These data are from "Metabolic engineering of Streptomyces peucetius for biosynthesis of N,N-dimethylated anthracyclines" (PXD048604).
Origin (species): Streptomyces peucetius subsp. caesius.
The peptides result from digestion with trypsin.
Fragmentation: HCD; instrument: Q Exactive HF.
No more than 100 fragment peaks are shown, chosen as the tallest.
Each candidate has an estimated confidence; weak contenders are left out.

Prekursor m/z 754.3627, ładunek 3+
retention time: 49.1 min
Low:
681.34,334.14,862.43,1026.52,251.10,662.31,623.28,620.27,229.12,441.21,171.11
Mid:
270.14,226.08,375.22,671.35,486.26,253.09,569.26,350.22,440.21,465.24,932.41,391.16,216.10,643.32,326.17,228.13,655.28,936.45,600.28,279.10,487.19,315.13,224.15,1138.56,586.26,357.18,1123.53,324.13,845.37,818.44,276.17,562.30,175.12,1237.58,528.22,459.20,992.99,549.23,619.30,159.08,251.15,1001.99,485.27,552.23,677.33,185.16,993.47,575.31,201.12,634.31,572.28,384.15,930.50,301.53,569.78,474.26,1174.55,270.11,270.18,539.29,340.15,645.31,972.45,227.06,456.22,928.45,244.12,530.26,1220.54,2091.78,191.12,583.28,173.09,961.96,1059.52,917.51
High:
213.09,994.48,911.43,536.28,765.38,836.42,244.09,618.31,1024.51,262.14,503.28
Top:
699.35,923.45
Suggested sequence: VLHDAYPDLNEASAFDQIDK
Conf.: confident, 99%
PTMs: none | Molecular formula: C100H149N25O35 | Monoisotopic mass: 2260.0648 Da | Precursor error: +0.7 ppm | Share of listed intensity explained: 70% | Bonds covered: 15 of 19 | Observed mass: 2260.066 Da | Residues whose order the peaks leave open: V1-H3, P7-D8, D19-K20
Interpreted peaks:
* 159.08 = internal-AS
* 185.16 = a_2
* 213.09 = internal-PD
* 216.10 = internal-NE-CO
* 226.08 = internal-NE-H2O
* 228.13 = internal-LN
* 244.09 = internal-NE
* 251.15 = internal-LH
* 253.09 = internal-HD
* 262.14 = y_2
* 315.13 = internal-NEA
* 324.13 = internal-HDA
* 326.17 = internal-PDL
* 334.14 = internal-AFD
* 350.22 = b_3
* 357.18 = internal-LNE
* 375.22 = y_3
* 391.16 = internal-FDQ
* 440.21 = internal-PDLN
* 456.22 = b_8++
* 465.24 = b_4
* 485.27 = y_4-H2O
* 486.26 = y_4-NH3
* 487.19 = internal-HDAY
* 503.28 = y_4
* 536.28 = b_5
* 569.26 = internal-PDLNE
* 569.78 = b_10++
* 618.31 = y_5
* 619.30 = y_11++
* 634.31 = b_11++
* 671.35 = a_6
* 681.34 = b_6-H2O
* 699.35 = b_6
* 765.38 = y_6
* 836.42 = y_7
* 911.43 = b_8
* 923.45 = y_8
* 994.48 = y_9
* 1024.51 = b_9
* 1123.53 = y_10
* 1138.56 = b_10
* 1220.54 = y_11-NH3
* 1237.58 = y_11